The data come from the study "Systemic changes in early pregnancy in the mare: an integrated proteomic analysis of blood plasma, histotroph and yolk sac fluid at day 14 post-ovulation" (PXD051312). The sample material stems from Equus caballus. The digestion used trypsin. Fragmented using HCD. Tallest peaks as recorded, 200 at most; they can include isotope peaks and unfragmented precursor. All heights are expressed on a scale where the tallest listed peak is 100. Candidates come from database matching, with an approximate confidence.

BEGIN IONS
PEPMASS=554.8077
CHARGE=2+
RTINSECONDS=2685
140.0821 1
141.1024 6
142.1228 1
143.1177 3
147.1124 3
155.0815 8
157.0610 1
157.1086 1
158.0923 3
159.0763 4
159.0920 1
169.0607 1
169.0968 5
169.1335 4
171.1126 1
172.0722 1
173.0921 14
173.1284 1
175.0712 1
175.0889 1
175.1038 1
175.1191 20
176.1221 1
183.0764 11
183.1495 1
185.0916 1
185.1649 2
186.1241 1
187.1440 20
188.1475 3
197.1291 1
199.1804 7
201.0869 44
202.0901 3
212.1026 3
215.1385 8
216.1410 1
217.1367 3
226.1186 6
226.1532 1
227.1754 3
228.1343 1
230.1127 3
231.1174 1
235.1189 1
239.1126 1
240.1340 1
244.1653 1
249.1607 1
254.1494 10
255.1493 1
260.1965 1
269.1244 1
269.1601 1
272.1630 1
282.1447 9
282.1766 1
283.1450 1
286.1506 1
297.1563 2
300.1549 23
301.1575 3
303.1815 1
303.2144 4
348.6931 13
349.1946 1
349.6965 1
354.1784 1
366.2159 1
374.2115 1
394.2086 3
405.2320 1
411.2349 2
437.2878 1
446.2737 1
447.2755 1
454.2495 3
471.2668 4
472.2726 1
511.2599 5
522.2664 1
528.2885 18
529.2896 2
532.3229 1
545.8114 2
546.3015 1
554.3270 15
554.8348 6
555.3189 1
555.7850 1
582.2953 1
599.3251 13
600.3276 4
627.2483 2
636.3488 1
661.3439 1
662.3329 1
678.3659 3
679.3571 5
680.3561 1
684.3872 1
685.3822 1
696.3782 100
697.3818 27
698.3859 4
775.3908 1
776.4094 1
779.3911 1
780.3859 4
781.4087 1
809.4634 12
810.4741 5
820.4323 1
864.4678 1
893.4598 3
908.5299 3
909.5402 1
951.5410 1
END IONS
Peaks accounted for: 175.1191 [y(1)+ +R]; 374.2115 [y(3)+ +AQ]; 471.2668 [y(4)+ +P]; 528.2885 [y(5)+ +G]; 599.3251 [y(6)+ +A]; 696.3782 [y(7)+ +P]; 348.6931 [y(7)++]; 809.4634 [y(8)+ +L]; 405.2320 [y(8)++]; 908.5299 [y(9)+ +V]; 201.0869 [b(2)+ +EA]; 300.1549 [b(3)+ +V]; 157.1086 [y(1)-H2O+]; 158.0923 [y(1)-NH3+]; 286.1506 [y(2)-NH3+]; 511.2599 [y(5)-NH3+]; 582.2953 [y(6)-NH3+]; 679.3571 [y(7)-NH3+]; 183.0764 [b(2)-H2O+]; 282.1447 [b(3)-H2O+]; 173.0921 [a(2)+]; 272.1630 [a(3)+]; 141.1024 [internal PA-CO]; 143.1177 [internal AV-CO]; 155.0815 [internal GP]; 169.0968 [internal PA]; 171.1126 [internal AV]; 226.1186 [internal PAG]; 297.1563 [internal PAQ]; 354.1784 [internal GPAQ]; 394.2086 [internal PAGPA]; 522.2664 [internal PAGPAQ]; 176.1221 [y(1)+ M+1]; 202.0901 [b(2)+ M+1]; 283.1450 [b(3)-H2O+ M+1]; 301.1575 [b(3)+ M+1]; 349.1946 [y(7)++ M+1]; 349.6965 [y(7)++ M+2]; 472.2726 [y(4)+ M+1]; 529.2896 [y(5)+ M+1]; 600.3276 [y(6)+ M+1]; 680.3561 [y(7)-NH3+ M+1]; 697.3818 [y(7)+ M+1]; 698.3859 [y(7)+ M+2]; 810.4741 [y(8)+ M+1]; 909.5402 [y(9)+ M+1]
Peptide matches:
#1 EAVLPAGPAQR | 0.99
Modifications: none
Formula: C48H81N15O15
Theoretical neutral mass: 1107.6037 Da
Mass error: -2.5 ppm
Cleavages seen: 8 of 10
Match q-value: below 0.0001
Taxon: Equus caballus
Neutral mass: 1107.601 Da
Order taken from the database: E1-A2, A9-Q10